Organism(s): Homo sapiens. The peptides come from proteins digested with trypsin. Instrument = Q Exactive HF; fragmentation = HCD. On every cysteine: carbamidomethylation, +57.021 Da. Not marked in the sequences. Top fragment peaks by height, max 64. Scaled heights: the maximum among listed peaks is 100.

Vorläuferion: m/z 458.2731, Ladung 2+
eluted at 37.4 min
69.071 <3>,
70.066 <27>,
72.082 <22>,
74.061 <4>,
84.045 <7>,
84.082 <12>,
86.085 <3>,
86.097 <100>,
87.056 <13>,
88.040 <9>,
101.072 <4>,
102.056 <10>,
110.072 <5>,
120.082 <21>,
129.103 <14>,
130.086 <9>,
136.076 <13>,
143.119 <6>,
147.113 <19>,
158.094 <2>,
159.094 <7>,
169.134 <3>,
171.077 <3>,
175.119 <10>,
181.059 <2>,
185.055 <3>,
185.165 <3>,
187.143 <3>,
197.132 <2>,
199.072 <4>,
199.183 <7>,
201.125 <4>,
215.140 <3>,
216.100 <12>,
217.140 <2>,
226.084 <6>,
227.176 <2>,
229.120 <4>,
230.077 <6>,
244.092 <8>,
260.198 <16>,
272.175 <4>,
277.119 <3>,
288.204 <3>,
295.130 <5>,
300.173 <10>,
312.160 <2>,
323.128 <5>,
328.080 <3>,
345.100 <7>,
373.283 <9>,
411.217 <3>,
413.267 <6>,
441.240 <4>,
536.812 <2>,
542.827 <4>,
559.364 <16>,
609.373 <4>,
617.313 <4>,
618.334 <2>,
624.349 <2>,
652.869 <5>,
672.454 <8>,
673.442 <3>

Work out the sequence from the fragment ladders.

Converting the precursor at m/z 458.2731 (2+) to neutral mass gives 914.532 Da.

y ladder from the C-terminus, baseline water + proton = 19.018:
y1 147.113: +128.095 = K
y2 260.198: +113.085 = L/I
y3 373.283: +113.085 = L/I
y4 559.364: +186.081 = W
y5 672.454: +113.090 = L/I
From the final y ion to the whole peptide (MH+): 243.08 = a gap (could be D + Q, or E + N, or G + W, in either order)

Sequence with mass gaps: (243.08 Da)LWLLK. Leu and Ile weigh the same, so both are written L.

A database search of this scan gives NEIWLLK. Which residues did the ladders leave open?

243.08: NE, 243.086 by calculation
Calculated mass 914.523 Da; observed 914.532 Da.

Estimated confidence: very high, 98%
Annotated peaks:
mz,ion
84.045,Imm-E-H2O
84.082,Imm-K-NH3
86.097,Imm-L/I
87.056,a1
102.056,Imm-E
129.103,y1-H2O
130.086,y1-NH3
147.113,y1
159.094,Imm-W
199.183,internal LL-CO
216.100,a2
226.084,b2-H2O
227.176,internal LL
244.092,b2
260.198,y2
272.175,internal IW-CO
300.173,internal IW
373.283,y3
559.364,y4
672.454,y5